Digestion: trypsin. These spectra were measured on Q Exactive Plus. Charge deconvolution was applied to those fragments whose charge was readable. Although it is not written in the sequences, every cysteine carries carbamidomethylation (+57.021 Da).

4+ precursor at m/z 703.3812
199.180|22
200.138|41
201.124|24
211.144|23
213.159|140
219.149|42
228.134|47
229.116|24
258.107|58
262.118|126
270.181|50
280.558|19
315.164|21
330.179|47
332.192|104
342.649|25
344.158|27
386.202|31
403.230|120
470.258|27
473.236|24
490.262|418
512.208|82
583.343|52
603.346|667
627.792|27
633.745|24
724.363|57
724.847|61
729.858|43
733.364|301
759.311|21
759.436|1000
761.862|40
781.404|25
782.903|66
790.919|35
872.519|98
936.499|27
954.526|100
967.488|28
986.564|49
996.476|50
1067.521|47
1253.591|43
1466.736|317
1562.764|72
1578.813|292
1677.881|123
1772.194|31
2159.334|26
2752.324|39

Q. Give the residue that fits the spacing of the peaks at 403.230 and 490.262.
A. The spacing of 87.032 matches serine (S), whose residue mass is 87.032.

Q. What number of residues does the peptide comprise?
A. 27 residues.

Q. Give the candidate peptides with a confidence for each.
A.
  LVGEALQKDPNNADLVFNLGVLSANAK	99%

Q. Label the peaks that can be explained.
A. y3 +NAK = 332.192 | y4 +A = 403.230 | y5 +S = 490.262 | y6 +L = 603.346 | y8 +GV = 759.436 | y9 +L = 872.519 | y10 +N = 986.564 | b2 +LV = 213.159 | b3 +G = 270.181 | b5 +EA = 470.258 | b6 +L = 583.343 | b9 +QKD = 954.526 | b14²⁺ = 733.364 | b15 +L = 1578.813 | b16 +V = 1677.881 | y2-H2O = 200.138 | y2-NH3 = 201.124 | y3-NH3 = 315.164 | y4-NH3 = 386.202 | y5-NH3 = 473.236 | b14-H2O²⁺ = 724.363 | b14-NH3²⁺ = 724.847 | internal-NL = 228.134 | internal-DL = 229.116 | internal-GEA = 258.107 | internal-FN = 262.118 | internal-SANA = 344.158 | internal-PNNAD = 512.208

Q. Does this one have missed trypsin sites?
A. Total missed: 1 (after K8).

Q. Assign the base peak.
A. mz=759.436; ion=y8; description=the last 8 residues (GVLSANAK), charge 1+

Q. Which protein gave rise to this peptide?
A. Tetratricopeptide TPR_2 repeat protein (Fjoh_2585, A5FGQ1), residues 287 to 313.

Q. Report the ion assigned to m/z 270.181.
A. Ion b3 is the peak at m/z 270.181: the first 3 residues (LVG), charge 1+.